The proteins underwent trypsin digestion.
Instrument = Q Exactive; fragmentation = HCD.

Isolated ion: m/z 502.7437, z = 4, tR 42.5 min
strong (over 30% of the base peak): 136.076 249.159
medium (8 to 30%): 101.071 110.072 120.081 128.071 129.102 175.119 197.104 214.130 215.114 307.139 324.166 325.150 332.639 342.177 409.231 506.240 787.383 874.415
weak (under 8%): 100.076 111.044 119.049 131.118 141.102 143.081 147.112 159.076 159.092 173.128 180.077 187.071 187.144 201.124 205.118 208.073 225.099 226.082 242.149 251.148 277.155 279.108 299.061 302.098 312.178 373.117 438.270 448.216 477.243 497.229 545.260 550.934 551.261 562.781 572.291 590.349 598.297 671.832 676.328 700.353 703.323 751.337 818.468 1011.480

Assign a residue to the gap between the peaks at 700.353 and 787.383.
Subtraction gives 87.030, which matches the residue mass of serine (S) (87.032).

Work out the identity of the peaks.
y1 +R	175.119
y2 +H	312.178
y3 +P	409.231
y3^2	205.118
y4 +Y	572.291
y5 +Q	700.353
y6 +S	787.383
y7 +S	874.415
y8 +H	1011.480
y8^2	506.240
y9^2 +L	562.781
y10^2 +A	598.297
y11^2 +F	671.832
y12^3 +M[Oxidation]	497.229
b2 +YL	277.155
a2	249.159
internal HS-28	197.104
internal HS	225.099
internal LQ	242.149
internal LH	251.148
Imm-Q	101.071
Imm-H	110.072
Imm-F	120.081
Imm-Y	136.076

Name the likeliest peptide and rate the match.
{"YLQNM[Oxidation]FALHSSQYPHR": "99%"}